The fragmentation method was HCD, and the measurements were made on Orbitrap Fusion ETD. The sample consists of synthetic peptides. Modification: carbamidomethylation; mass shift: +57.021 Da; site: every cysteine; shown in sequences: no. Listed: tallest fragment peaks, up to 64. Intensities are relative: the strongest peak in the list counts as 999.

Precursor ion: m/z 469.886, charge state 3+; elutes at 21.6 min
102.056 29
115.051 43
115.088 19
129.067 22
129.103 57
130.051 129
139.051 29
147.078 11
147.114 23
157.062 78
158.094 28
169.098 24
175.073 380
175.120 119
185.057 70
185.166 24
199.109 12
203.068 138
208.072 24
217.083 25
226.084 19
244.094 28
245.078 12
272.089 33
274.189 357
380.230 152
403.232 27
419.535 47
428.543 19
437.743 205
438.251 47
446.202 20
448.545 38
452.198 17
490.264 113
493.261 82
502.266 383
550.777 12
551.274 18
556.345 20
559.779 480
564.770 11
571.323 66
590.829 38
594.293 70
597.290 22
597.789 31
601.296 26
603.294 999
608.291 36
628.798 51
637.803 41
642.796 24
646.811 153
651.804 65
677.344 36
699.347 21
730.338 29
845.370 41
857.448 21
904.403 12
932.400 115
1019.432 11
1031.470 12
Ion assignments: 175.12 is y1+ +R | 274.19 is y2+ +V | 403.23 is y3+ +E | 490.26 is y4+ +S | 380.23 is y6++ +RI | 437.74 is y7++ +D | 502.27 is y8++ +E | 559.78 is y9++ +D | 603.29 is y10++ +S | 646.81 is y11++ +S | 203.07 is b2+ +DS | 158.09 is y1-NH3+ | 857.45 is y7-NH3+ | 493.26 is y8-H2O++ | 550.78 is y9-H2O++ | 594.29 is y10-H2O++ | 637.80 is y11-H2O++ | 185.06 is b2-H2O+ | 272.09 is b3-H2O+ | 175.07 is a2+ | 217.08 is internal-SE | 245.08 is internal-DE | 102.06 is E immonium | 438.25 is y7++ isotope
Suggested sequence: DSSDEDRISEVR
Match confidence: 99%
Elemental formula: C54H90N18O26 | Theoretical neutral mass: 1406.6274 Da | Share of listed intensity explained: 74% | Bonds covered: 10 of 11 | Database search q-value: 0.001 | Specificity: one end was not made by the enzyme | Stretches of unproven order: R7-I8